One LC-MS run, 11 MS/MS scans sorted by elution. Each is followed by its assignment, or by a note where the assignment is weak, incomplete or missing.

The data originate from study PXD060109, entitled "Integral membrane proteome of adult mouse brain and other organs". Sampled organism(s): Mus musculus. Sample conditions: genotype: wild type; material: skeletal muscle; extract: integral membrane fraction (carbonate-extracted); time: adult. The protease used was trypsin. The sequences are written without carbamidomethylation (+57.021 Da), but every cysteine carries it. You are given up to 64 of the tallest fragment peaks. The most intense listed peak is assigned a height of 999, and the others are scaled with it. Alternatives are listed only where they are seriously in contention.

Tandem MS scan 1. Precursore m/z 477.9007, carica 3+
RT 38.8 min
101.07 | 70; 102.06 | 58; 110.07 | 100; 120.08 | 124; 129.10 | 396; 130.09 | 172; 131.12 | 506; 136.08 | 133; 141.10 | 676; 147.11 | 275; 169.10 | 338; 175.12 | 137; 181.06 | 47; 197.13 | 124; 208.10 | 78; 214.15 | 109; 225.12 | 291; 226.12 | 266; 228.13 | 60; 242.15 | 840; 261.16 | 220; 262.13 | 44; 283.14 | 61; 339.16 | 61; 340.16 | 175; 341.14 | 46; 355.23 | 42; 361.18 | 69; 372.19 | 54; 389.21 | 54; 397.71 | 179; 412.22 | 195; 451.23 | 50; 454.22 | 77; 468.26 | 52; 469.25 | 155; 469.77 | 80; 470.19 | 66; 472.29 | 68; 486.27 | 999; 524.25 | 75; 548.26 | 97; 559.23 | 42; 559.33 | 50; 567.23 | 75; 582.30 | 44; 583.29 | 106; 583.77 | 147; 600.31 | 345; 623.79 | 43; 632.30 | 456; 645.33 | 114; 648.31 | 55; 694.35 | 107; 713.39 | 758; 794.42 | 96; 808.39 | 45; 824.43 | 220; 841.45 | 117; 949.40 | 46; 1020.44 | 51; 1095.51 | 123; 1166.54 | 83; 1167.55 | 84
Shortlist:
#1 APPAGEDTRQFDK: 90%
Cleavages seen: 6 of 12
Protein's organism: Mus musculus
What each peak is:
141.10: a2
632.30: y11^2+
129.10: y1-H2O
169.10: b2
147.11: y1
226.12: internal PAG
397.71: y6^2+
130.09: y1-NH3
583.77: y10^2+
120.08: imm F
1095.51: y9
548.26: y9^2+
794.42: y6
1167.55: y10 isotope
1166.54: y10
454.22: y12^3+
101.07: imm Q
470.19: internal PAGED
102.06: imm E

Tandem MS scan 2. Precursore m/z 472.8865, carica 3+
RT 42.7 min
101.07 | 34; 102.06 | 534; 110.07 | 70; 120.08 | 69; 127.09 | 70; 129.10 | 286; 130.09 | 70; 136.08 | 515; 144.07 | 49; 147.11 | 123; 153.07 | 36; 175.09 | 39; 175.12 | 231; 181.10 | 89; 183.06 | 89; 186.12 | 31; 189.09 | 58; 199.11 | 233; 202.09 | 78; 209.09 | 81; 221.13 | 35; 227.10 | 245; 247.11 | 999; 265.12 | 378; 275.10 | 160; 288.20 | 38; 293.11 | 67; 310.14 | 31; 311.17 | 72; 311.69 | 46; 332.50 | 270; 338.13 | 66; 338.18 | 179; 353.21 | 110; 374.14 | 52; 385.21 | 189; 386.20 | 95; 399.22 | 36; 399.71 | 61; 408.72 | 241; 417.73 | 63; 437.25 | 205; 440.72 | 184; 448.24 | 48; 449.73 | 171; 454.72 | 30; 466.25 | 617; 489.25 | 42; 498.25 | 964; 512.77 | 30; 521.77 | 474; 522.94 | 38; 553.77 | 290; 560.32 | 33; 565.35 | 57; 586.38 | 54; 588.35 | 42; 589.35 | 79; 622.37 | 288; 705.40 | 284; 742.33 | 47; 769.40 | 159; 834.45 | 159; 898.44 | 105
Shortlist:
#1 EYEPEM(ox)GKVYR: 99%
Cleavages seen: 9 of 10
What each peak is:
498.25: y8^2+
466.25: y8-CH4SO^2+
102.06: a1
136.08: imm Y
265.12: a2
553.77: y9-H2O^2+
622.37: y5
705.40: y6-CH4SO
332.50: y8^3+
227.10: internal EP
199.11: internal EP-CO
175.12: y1
437.25: y3
385.21: y6^2+
440.72: y7-H2O^2+
338.18: y2
449.73: y7^2+
275.10: b2-H2O
834.45: y7-CH4SO
769.40: y6
353.21: y6-CH4SO^2+
898.44: y7
209.09: internal EP-H2O
293.11: b2
417.73: y7-CH4SO^2+
565.35: y4
374.14: internal PEM(ox)
311.69: y5^2+
489.25: y8-H2O^2+
186.12: internal GK

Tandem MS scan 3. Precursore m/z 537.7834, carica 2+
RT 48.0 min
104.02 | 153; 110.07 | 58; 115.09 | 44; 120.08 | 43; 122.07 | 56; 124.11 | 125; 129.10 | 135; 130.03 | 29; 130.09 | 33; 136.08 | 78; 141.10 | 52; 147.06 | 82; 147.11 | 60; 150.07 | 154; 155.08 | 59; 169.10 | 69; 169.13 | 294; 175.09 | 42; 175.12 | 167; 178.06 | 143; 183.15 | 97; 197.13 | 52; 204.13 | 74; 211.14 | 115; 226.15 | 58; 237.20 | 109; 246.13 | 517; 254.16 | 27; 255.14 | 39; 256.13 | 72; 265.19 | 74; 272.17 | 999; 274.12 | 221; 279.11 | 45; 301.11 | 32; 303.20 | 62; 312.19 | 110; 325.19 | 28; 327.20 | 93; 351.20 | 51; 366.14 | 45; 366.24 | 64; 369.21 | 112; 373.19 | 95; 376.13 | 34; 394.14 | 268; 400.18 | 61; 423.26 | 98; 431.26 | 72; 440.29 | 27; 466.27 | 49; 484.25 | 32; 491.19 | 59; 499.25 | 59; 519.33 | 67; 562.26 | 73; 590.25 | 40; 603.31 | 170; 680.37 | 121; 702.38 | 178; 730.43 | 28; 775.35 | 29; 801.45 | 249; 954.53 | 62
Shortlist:
#1 CLVVGDGAVGK: 45%
#2 CVLVGDGAVGK: 30%
#3 something unlisted: 25%
What each peak is (top candidate):
246.13: a2
801.45: y9
274.12: b2
702.38: y8
603.31: y7
129.10: y1-H2O
373.19: b3
204.13: y2
431.26: y5
303.20: y3
147.11: y1
130.09: y1-NH3
301.11: internal GDGA

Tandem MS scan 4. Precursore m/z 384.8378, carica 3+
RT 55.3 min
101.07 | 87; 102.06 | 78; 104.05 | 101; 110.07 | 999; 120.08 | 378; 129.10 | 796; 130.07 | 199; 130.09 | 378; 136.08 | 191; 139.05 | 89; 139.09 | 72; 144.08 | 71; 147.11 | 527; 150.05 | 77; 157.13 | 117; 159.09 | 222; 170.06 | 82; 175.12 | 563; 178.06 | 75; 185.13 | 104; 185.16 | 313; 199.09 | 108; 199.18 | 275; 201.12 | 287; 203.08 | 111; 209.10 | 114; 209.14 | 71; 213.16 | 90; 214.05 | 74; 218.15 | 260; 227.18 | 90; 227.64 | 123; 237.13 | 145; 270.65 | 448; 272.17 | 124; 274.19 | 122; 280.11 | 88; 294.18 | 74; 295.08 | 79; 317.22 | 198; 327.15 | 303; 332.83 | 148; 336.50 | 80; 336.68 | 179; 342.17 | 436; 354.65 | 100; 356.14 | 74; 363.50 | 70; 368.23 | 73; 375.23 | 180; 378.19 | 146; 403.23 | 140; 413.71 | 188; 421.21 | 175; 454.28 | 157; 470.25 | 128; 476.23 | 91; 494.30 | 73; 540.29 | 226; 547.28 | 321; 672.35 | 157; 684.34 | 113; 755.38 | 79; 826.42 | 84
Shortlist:
#1 M(ox)M(ox)WSMHVAK: 99%
Cleavages seen: 6 of 8
Protein's organism: Mus musculus
What each peak is:
110.07: imm H
129.10: y1-H2O
147.11: y1
130.09: y1-NH3
201.12: y2-NH3
218.15: y2
159.09: imm W
317.22: y3
336.68: y6^2+
421.21: y7-NH3^2+
672.35: y6
454.28: y4
227.64: y4^2+
104.05: imm M
295.08: b2
356.14: internal SMH
363.50: p-CH4SO^3+

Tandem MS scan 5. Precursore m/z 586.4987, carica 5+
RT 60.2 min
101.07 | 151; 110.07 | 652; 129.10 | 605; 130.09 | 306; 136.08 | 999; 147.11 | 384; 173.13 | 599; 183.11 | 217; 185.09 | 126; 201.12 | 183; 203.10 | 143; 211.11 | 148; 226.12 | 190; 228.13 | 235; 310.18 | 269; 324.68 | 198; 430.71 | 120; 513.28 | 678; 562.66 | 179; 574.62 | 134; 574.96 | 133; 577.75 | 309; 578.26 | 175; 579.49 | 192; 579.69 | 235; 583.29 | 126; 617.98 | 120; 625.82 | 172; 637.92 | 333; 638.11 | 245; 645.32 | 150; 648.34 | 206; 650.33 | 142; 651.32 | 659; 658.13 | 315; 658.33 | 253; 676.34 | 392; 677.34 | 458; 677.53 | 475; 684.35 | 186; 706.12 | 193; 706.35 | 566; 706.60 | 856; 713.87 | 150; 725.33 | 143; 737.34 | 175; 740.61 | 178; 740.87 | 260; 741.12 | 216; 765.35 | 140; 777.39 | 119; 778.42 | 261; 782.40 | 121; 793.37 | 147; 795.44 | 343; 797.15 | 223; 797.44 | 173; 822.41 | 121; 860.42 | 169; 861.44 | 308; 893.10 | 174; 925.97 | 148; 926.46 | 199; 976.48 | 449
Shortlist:
#1 VREQYTTVTEGTHIERPENQHIYK: 90%
Cleavages seen: 11 of 23
Protein's organism: Mus musculus
What each peak is:
136.08: imm Y
513.28: b4
651.32: y16^3+
110.07: imm H
129.10: y1-H2O
976.48: y16^2+
676.34: b5
147.11: y1
861.44: y14^2+
130.09: y1-NH3
310.18: y2
658.33: b5-H2O
648.34: a5
926.46: y15^2+ isotope
684.35: y17^3+
860.42: b7-H2O
101.07: imm Q
713.87: y11^2+
925.97: y15^2+
782.40: y12^2+
430.71: b7-H2O^2+
777.39: b6

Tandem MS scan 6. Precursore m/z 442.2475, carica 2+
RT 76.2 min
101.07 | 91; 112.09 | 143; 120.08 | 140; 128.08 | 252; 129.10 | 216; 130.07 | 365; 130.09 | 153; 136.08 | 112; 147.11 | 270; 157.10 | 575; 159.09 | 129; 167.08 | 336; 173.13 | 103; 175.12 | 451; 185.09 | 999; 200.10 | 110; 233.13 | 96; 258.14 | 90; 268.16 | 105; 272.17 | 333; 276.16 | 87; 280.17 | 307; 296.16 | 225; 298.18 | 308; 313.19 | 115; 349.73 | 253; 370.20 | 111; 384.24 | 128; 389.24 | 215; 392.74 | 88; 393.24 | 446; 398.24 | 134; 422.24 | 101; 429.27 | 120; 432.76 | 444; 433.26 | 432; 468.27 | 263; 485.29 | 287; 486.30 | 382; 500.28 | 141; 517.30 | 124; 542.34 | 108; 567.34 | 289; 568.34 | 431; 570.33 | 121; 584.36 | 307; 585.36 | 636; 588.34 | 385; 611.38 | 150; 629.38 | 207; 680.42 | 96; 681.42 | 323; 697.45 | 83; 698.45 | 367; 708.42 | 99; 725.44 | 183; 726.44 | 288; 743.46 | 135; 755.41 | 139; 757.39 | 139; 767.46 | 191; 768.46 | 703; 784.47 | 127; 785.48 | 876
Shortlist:
#1 (pyro)-QALAQLEK: 90%
Cleavages seen: 5 of 7
Protein's organism: Mus musculus
What each peak is:
588.34: y5
147.11: y1
296.16: b3
129.10: y1-H2O
389.24: y3
130.09: y1-NH3
500.28: y4-NH3
517.30: y4
268.16: a3
101.07: imm Q
258.14: y2-H2O
276.16: y2

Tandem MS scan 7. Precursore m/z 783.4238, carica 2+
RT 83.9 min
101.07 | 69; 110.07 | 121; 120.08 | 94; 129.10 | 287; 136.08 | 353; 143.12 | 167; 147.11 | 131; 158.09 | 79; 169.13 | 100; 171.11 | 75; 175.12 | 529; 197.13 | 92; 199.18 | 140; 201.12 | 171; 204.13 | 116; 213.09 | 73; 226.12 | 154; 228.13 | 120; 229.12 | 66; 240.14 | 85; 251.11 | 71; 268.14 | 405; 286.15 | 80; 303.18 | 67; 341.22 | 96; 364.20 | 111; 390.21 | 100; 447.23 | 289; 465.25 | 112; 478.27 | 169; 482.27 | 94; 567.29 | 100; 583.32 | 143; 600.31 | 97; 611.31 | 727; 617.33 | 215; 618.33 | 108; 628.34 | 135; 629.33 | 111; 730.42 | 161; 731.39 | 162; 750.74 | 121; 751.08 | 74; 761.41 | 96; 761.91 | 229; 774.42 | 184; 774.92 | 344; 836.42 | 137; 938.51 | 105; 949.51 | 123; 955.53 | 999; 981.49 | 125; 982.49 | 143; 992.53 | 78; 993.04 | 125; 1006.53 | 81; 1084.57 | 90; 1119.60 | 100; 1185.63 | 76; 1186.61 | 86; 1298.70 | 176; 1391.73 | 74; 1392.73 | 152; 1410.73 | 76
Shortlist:
#1 (pyro)-QRLTEPQLGLGSQR: 99%
Cleavages seen: 11 of 13
Protein's organism: Mus musculus
What each peak is:
955.53: y9
611.31: b5
175.12: y1
268.14: b2
774.92: p-NH3^2+
447.23: y4
617.33: y6
774.42: p-H2O^2+
1298.70: y12
478.27: y9^2+
143.12: internal LG-CO
730.42: y7
226.12: internal PQ
583.32: a5
836.42: b7
949.51: b8
228.13: internal GLG
465.25: b4-NH3
364.20: b3-NH3
938.51: y9-NH3
1119.60: b10
390.21: y3
600.31: y6-NH3
341.22: internal LGLG
482.27: b4
1084.57: y10
240.14: a2
1006.53: b9
286.15: y2-NH3
158.09: y1-NH3
1185.63: y11
171.11: internal LG
1391.73: b13
251.11: b2-NH3
101.07: imm Q
303.18: y2

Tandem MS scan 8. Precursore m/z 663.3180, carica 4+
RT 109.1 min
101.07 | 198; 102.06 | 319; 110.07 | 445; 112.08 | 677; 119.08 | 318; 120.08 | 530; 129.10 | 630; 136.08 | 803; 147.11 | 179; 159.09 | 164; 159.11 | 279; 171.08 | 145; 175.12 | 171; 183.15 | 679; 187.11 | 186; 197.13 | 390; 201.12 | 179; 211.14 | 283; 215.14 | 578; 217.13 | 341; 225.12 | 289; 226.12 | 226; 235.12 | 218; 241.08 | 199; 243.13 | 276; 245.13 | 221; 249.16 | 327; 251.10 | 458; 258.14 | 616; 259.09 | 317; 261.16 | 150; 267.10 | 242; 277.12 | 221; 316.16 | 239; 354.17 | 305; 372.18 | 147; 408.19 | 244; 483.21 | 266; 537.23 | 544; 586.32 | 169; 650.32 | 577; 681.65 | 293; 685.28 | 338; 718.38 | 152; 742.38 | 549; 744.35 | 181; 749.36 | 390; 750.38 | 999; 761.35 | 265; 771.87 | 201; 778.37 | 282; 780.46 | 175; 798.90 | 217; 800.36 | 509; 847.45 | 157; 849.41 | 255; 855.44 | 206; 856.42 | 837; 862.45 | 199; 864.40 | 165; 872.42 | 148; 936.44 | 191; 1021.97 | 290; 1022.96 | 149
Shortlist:
#1 ELEEISERLEEAGGATSAQIEM(ox)NK: 90%
Cleavages seen: 11 of 23
What each peak is:
129.10: y1-H2O
215.14: a2
650.32: y5
537.23: y4
102.06: a1
354.17: b3-H2O
225.12: b2-H2O
778.37: y6
243.13: b2
483.21: b4-H2O
761.35: y6-NH3
849.41: y7
408.19: y3
771.87: b14^2+
101.07: imm Q
936.44: y8
147.11: y1
586.32: y5-CH4SO
261.16: y2
372.18: b3

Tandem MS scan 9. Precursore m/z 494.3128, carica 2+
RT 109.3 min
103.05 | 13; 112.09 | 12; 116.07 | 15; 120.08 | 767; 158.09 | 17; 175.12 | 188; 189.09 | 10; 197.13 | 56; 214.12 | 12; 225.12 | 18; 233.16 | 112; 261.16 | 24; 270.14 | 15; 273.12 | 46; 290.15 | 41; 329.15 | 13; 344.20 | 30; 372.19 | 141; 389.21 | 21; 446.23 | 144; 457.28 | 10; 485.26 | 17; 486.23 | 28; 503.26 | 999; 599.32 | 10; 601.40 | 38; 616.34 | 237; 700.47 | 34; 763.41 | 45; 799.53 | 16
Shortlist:
#1 STVVSLLLR: 90%
Cleavages seen: 4 of 8
Protein's organism: Mus musculus
What each peak is:
175.12: y1
601.40: y5
700.47: y6
158.09: y1-NH3
799.53: y7
270.14: b3-H2O
112.09: imm R-NH3
189.09: b2

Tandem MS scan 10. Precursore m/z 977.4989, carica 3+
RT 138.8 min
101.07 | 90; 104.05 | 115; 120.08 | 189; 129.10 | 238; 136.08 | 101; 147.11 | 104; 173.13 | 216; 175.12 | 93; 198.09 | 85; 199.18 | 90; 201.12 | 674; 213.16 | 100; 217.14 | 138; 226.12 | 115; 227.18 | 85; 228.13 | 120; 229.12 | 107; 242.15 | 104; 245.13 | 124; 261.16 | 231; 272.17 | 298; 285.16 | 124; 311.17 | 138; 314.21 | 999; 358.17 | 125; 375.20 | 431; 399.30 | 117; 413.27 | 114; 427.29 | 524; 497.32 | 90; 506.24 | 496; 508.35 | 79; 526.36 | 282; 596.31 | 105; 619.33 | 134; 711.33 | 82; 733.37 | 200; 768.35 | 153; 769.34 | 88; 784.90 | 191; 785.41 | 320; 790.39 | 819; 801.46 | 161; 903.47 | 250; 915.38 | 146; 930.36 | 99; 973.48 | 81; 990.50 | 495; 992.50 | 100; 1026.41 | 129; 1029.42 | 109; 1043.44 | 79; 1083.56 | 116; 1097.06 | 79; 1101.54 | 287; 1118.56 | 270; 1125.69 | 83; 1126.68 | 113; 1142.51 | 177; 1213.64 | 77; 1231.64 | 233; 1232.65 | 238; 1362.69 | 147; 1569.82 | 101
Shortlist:
#1 SLLIVQM(ox)GPQEENLMIQSIGNIMNNK: 99%
Cleavages seen: 17 of 25
Protein's organism: Mus musculus
What each peak is:
314.21: b3
790.39: y7
201.12: b2
427.29: b4
506.24: y4
990.50: y9
375.20: y3
1101.54: y10-NH3
526.36: b5
1118.56: y10
903.47: y8
129.10: y1-H2O
1232.65: y11 isotope
1231.64: y11
261.16: y2
173.13: a2
733.37: y6
801.46: b7
1362.69: y12
217.14: internal LM-CO
619.33: y5
358.17: y3-NH3
245.13: internal LM
285.16: internal IGN
228.13: internal VQ
399.30: a4
104.05: imm M
226.12: internal PQ
242.15: internal IQ
147.11: y1
213.16: internal IV
199.18: internal LL-CO
101.07: imm Q
227.18: internal LL
711.33: internal PQEENL
973.48: y9-NH3
508.35: b5-H2O
1213.64: y11-H2O

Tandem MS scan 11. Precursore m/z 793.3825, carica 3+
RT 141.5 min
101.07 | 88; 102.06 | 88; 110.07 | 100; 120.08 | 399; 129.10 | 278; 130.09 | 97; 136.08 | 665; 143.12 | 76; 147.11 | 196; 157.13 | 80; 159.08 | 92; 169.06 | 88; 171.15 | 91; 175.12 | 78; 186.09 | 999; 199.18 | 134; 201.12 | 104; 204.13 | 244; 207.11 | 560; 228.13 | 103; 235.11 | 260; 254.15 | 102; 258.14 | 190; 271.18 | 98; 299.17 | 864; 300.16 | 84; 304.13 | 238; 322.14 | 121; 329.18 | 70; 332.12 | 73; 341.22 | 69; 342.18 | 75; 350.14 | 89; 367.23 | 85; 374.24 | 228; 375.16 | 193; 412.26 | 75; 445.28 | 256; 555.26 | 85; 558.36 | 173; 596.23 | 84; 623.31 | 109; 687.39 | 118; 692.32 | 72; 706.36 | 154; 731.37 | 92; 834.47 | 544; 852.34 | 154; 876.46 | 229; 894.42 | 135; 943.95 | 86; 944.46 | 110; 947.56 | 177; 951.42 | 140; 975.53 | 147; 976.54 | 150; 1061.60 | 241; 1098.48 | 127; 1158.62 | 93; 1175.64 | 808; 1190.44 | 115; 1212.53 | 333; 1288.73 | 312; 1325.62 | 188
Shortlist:
#1 AYSAVVFDSLINFVCHTCFK: 99%
Cleavages seen: 12 of 19
Protein's organism: Mus musculus
What each peak is:
136.08: imm Y
207.11: a2
120.08: imm F
1212.53: y9
129.10: y1-H2O
235.11: b2
304.13: b3-H2O
147.11: y1
375.16: b4-H2O
258.14: internal SAV
1325.62: y10
852.34: y6
951.42: y7
894.42: y14^2+
1098.48: y8
322.14: b3
110.07: imm H
130.09: y1-NH3
350.14: internal FDS
943.95: y15^2+
555.26: y4
332.12: internal FDS-H2O
692.32: y5
341.22: internal LIN